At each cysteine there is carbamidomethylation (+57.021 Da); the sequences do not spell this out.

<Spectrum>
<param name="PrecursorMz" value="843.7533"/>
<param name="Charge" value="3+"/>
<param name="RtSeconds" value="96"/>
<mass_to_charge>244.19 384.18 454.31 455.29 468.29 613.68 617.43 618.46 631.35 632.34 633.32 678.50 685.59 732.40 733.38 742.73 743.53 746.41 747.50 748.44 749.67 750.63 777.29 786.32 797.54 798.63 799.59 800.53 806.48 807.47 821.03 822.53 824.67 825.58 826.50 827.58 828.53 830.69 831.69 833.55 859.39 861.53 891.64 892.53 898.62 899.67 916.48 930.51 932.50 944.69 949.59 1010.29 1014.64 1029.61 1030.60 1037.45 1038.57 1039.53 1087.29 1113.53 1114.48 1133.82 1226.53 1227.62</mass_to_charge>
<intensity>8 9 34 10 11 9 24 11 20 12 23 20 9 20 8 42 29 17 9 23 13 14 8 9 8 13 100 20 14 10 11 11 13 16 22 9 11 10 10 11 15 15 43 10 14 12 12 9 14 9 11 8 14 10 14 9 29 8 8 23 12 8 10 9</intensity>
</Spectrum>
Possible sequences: no confident match

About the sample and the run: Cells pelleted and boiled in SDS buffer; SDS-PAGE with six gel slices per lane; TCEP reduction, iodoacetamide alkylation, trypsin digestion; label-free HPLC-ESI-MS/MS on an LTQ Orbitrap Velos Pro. The proteins underwent trypsin digestion. What were the spectra measured on? LTQ Orbitrap Velos. Low-resolution MS/MS; allow 0.5 m/z on fragment masses.